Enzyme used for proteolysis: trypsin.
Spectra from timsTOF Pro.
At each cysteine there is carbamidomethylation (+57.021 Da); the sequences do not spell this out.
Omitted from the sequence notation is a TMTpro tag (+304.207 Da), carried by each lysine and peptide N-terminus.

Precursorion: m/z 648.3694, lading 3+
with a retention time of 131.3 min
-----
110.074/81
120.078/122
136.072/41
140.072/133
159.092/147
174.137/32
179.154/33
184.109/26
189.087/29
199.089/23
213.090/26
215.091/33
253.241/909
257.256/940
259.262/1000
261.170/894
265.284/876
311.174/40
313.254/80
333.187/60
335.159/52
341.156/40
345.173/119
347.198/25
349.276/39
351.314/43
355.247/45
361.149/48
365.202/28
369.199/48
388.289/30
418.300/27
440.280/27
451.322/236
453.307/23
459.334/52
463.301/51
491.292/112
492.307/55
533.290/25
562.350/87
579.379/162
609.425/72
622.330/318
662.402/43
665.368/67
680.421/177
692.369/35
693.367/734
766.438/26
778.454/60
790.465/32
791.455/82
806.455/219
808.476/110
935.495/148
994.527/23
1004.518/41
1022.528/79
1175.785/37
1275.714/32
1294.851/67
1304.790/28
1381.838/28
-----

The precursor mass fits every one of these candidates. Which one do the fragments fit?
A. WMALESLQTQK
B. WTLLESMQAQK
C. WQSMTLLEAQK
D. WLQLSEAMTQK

Best fit: A
Matches among the b and y ions: 10 for A, 3 for B, 3 for C and 4 for D.

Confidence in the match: secure
Fragment annotation: immonium W at 159.092; y1 at 451.322; a1 at 463.301; b1 at 491.292; y2-NH3 at 562.350; y2 at 579.379; b2 at 622.330; a3 at 665.368; y3 at 680.421; b3 at 693.367; a4 at 778.454; y4-H2O at 790.465; y4-NH3 at 791.455; b4 at 806.455; y4 at 808.476; b5 at 935.495; a6 at 994.527; b6-H2O at 1004.518; b6 at 1022.528